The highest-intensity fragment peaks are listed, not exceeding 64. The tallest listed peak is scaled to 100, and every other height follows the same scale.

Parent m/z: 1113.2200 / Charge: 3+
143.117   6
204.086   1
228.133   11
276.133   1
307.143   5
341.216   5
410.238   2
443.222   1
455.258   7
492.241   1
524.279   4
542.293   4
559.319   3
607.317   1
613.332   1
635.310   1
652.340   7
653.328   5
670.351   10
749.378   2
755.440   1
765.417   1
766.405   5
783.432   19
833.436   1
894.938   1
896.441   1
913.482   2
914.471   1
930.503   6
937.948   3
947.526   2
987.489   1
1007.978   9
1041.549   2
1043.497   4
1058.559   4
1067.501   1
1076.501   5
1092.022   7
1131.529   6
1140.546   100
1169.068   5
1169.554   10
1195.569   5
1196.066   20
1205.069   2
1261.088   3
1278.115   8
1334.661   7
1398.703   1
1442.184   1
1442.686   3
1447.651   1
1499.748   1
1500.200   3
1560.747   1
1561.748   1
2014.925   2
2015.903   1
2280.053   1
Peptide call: [Carbamidomethyl]-LGLNSQLFQPPAPEVELGPSRGQESNEVC[Carbamidomethyl]K (confidence 0.75)
Neutral mass: 3336.638 Da
Matched peaks: a1 143.117, b2 228.133, internal FQ 276.133, y2 307.143, b3 341.216, internal LNSQ 443.222, b4 455.258, internal PPAPE 492.241, b5-H2O 524.279, b5 542.293, b6-H2O 652.340, b6-NH3 653.328, b6 670.351, a7 755.440, b7-H2O 765.417, b7-NH3 766.405, b7 783.432, y16^2+ 894.938, b8-NH3 913.482, b8 930.503, y18^2+ 1007.978, b9-NH3 1041.549, y19^2+ 1043.497, b9 1058.559, y20^2+ 1092.022, y21-H2O^2+ 1131.529, y21^2+ 1140.546, y22-H2O^2+ 1195.569, y22-NH3^2+ 1196.066, y23^2+ 1278.115, y24^2+ 1334.661, y25^2+ 1398.703, y26^2+ 1442.184, y26^2+ isotope 1442.686, y13 1447.651, y14 1560.747, y14 isotope 1561.748, y18 2014.925, y21 2280.053

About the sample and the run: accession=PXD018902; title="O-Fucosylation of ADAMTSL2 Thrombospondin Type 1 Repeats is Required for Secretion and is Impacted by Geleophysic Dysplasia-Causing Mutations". The origin of the sample is Mus musculus. The sample: strain: HEK293T (expression host); material: purified recombinant ADAMTSL2-Myc-6xHis protein. Digest: trypsin. The mass spectrometer used was Q Exactive, with HCD as the fragmentation method.